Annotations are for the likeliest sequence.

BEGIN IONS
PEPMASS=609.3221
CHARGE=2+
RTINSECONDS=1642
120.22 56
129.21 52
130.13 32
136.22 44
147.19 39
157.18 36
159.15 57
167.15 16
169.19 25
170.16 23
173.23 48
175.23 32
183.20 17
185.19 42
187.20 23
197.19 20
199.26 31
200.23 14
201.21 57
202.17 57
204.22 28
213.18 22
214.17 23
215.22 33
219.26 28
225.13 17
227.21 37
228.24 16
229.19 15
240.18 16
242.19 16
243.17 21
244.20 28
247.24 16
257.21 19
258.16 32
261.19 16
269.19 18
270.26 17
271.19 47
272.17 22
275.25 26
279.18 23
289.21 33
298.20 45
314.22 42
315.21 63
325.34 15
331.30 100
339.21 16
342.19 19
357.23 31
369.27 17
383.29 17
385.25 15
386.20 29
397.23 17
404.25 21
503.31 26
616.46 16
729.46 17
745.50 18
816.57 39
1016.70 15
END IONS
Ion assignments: [(129.21, "y1-H2O"), (147.19, "y1"), (185.19, "b2-NH3"), (202.17, "b2"), (257.21, "y2-H2O"), (261.19, "a3"), (271.19, "b3-H2O"), (275.25, "y2"), (289.21, "b3"), (385.25, "b4-NH3"), (386.20, "y3-H2O"), (404.25, "y3"), (503.31, "y4"), (616.46, "y5"), (745.50, "y6"), (816.57, "y7"), (1016.70, "y9")]
Putative peptide: SNSLAELVEQK (99%)
PTMs: none | Matched intensity: 27% | Residues the ladder does not order: S1-N2

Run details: The sample derives from Apis mellifera. The study maps the cell surface proteome (surfaceome) of honey bee hemocytes to catalogue proteins that mediate immune cell interactions. Hemocytes were shaved with trypsin to release surface peptides, which were analysed by shotgun proteomics alongside transcriptomics. The sample: material: hemocytes; extract: cell-surface tryptic shaving peptides. For digestion, trypsin was used. Note that the data were acquired on Orbitrap Exploris 240 with HCD fragmentation. The fragment scans are low resolution (about ±0.5 m/z).